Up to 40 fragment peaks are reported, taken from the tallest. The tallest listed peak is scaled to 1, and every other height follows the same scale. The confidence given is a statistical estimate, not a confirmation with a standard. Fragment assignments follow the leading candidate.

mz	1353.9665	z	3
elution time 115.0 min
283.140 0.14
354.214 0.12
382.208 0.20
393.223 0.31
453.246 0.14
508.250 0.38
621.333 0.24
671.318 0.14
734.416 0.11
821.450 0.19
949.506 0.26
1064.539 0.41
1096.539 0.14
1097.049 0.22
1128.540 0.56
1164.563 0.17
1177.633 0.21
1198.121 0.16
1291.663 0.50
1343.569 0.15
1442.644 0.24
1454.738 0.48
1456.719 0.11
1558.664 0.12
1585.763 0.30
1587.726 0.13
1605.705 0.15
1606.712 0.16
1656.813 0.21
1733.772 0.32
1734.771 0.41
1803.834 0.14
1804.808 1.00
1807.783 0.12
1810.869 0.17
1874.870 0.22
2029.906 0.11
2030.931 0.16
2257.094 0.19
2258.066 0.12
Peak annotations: y3+ 393.22; y4+ 508.25; y5+ 621.33; y6+ 734.42; y7+ 821.45; y8+ 949.51; y9+ 1064.54; y11+ 1291.66; y12+ 1454.74; y13+ 1585.76; y14+ 1656.81; y15+ 1803.83; y16+ 1874.87; y21++ 1128.54; b12+ 1343.57; b13+ 1442.64; b14+ 1605.71; b15+ 1733.77; b16+ 1804.81; b19+ 2029.91; y16-CH4SO+ 1810.87; y21-CH4SO++ 1096.54; internal PGAG 283.14; internal PGAGV 382.21; internal PGAGVA 453.25; y21-CH4SO++ isotope 1097.05; b14+ isotope 1606.71; b15+ isotope 1734.77
Best match: FVGEDGETIEHEVYQAPGAGVAM[+15.9949]AMYNLDQSIIDFAR 98%
Modified residues: oxidation on M23 | Chemical formula: C178H267N45O60S2 | Theoretical neutral mass: 4058.8666 Da | Backbone bonds with an ion: 19 of 36 | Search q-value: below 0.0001 | Protein: Isocitrate dehydrogenase [NADP] (Pden_2961, A1B6A1) | Precursor neutral mass: 4058.878 Da

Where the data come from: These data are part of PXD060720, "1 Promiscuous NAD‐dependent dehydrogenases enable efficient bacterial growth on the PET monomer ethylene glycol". The sample comes from Paracoccus denitrificans SD1. Sample conditions: material: cells. Cleaved with trypsin. Setup: Orbitrap Exploris 480, HCD.